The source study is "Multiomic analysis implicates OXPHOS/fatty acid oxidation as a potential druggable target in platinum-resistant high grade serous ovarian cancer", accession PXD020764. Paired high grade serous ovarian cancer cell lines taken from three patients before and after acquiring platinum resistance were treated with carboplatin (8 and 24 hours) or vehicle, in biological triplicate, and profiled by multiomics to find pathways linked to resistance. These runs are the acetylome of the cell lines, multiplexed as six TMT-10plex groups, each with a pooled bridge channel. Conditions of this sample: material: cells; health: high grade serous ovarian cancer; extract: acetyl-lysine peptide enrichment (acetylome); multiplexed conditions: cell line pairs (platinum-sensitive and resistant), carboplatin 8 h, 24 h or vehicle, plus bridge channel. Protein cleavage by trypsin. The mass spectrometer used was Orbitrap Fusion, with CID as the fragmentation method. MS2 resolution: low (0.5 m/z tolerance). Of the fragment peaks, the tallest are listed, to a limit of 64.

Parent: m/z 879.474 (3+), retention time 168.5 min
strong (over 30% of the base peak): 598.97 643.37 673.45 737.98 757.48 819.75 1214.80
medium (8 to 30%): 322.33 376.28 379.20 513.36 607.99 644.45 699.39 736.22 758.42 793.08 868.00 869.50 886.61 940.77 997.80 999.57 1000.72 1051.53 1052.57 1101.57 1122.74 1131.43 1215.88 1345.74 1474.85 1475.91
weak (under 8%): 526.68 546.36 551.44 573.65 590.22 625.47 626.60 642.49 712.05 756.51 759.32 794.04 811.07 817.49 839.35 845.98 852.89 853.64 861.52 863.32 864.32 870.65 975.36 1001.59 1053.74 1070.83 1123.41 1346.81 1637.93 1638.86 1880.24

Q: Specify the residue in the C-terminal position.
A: Residue: lysine (K).

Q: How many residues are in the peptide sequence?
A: It has 18 residues.

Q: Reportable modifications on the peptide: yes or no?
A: Yes. Mods: a TMT 6/10/11-plex tag on the N-terminus, acetylation on K17 and a TMT 6/10/11-plex tag on K18.

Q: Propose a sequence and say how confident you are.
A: [+229.1629]-GIIWGEDTLMEYLENPK[+42.0106]K[+229.1629], firm, 99%

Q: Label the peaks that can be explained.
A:
m/z 376.28: y1
m/z 546.36: y2
m/z 643.37: y3
m/z 322.33: y3++
m/z 757.48: y4
m/z 886.61: y5
m/z 999.57: y6
m/z 712.05: y9++
m/z 513.36: b3
m/z 699.39: b4
m/z 756.51: b5
m/z 1000.72: b7
m/z 1101.57: b8
m/z 1214.80: b9
m/z 607.99: b9++
m/z 1345.74: b10
m/z 673.45: b10++
m/z 1474.85: b11
m/z 737.98: b11++
m/z 1637.93: b12
m/z 819.75: b12++
m/z 940.77: b14++
m/z 997.80: b15++
m/z 1131.43: b17++
m/z 625.47: y3-H2O
m/z 869.50: y5-NH3
m/z 598.97: b9-H2O++
m/z 379.20: y4++ or b5++
m/z 644.45: y3 isotope
m/z 758.42: y4 isotope
m/z 870.65: y5-NH3 isotope
m/z 1001.59: b7 isotope
m/z 1215.88: b9 isotope
m/z 1346.81: b10 isotope
m/z 1475.91: b11 isotope
m/z 1638.86: b12 isotope

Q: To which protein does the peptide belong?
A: Cytochrome c (CYCS, P99999), residues 57 to 74.

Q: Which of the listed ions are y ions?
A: y1, y2, y3, y4, y5, y6 and y9.

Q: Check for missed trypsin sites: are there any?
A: It has none.

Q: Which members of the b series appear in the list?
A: b3, b4, b5, b7, b8, b9, b10, b11, b12, b14, b15 and b17.